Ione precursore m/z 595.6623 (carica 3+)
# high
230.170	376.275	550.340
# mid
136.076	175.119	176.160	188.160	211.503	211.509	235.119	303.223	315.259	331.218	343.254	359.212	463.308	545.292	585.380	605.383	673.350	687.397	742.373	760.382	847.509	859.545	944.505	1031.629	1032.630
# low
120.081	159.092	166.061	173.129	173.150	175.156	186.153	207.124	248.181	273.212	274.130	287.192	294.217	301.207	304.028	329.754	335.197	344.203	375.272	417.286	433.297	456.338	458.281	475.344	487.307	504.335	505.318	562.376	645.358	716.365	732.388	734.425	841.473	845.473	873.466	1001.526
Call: [+229.1629]-EWQSLAGPHSSK[+229.1629]
Certainty: 99%
PTMs: a TMT 6/10/11-plex tag on the N-terminus and a TMT 6/10/11-plex tag on K12
Elemental formula: C74[13C]8H127N19[15N]2O23
Theoretical neutral mass: 1783.9623 Da
Precursor error: +1.6 ppm
Matched intensity: 56%
From protein: Peroxisomal bifunctional enzyme (Ehhadh, Q9DBM2)
Location: 706-717
Neutral mass: 1783.965 Da
Order not fixed by the main ion series: none
Peak labels:
mz,ion
376.275,y1+
463.308,y2+
550.340,y3+
687.397,y4+
344.203,y4++
841.473,y6+
359.212,b1+
545.292,b2+
673.350,b3+
760.382,b4+
873.466,b5+
944.505,b6+
1001.526,b7+
335.197,y4-H2O++
742.373,b4-H2O+
331.218,a1+
645.358,a3+
732.388,a4+
845.473,a5+
159.092,immonium W
230.170,intact tag

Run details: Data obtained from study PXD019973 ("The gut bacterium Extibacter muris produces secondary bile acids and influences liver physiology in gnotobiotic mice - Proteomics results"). Source species: Mus musculus. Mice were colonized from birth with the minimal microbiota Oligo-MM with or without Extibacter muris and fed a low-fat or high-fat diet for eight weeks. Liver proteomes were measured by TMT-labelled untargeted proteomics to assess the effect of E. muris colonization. Recorded for this sample: material: liver. Proteins were digested with trypsin. Spectra were acquired on Q Exactive HF.